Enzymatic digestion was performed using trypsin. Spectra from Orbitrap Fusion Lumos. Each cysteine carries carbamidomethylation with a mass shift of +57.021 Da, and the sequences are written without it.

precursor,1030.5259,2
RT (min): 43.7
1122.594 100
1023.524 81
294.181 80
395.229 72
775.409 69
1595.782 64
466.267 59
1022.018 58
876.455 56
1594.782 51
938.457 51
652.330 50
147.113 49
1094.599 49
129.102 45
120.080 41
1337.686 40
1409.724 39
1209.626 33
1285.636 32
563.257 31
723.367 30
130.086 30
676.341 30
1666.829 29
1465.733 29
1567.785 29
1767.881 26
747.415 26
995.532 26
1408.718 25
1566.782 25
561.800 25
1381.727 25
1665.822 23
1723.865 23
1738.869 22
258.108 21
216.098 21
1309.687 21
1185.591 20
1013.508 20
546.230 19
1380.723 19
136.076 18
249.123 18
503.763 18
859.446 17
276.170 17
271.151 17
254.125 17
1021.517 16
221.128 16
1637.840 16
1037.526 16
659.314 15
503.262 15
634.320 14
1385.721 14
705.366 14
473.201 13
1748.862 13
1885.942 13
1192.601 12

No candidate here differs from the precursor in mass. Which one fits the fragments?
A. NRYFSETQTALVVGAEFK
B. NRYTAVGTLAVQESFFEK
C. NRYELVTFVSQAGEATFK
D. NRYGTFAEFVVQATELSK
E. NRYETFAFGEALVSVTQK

Option C. Looking at matched b and y ions, we get 5 for A, 5 for B, 23 for C, 3 for D and 3 for E.

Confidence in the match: secure, 99%
Annotation: y1 147.113, y2 294.181, y3 395.229, y4 466.267, y6 652.330, y7 723.367, y9 938.457, y10 1037.526, y12 1285.636, b2 271.151, b4 563.257, b5 676.341, b6 775.409, b7 876.455, b8 1023.524, b9 1122.594, b9++ 561.800, b10 1209.626, b11 1337.686, b12 1408.718, b13 1465.733, b14 1594.782, b15 1665.822, y1-H2O 129.102, y1-NH3 130.086, y2-H2O 276.170, y6-H2O 634.320, b2-NH3 254.125, b4-NH3 546.230, b5-NH3 659.314, b10-NH3 1192.601, b16-H2O 1748.862, a6 747.415, a8 995.532, a9 1094.599, a11 1309.687, a12 1380.723, a14 1566.782, precursor-H2O++ 1021.517, precursor-NH3++ 1022.018, internal SQ 216.098, internal TF-CO 221.128, internal TF 249.123, internal AGE 258.108, imm F 120.080, imm Y 136.076, a12 13C 1381.727, b12 13C 1409.724, a14 13C 1567.785, b14 13C 1595.782, b15 13C 1666.829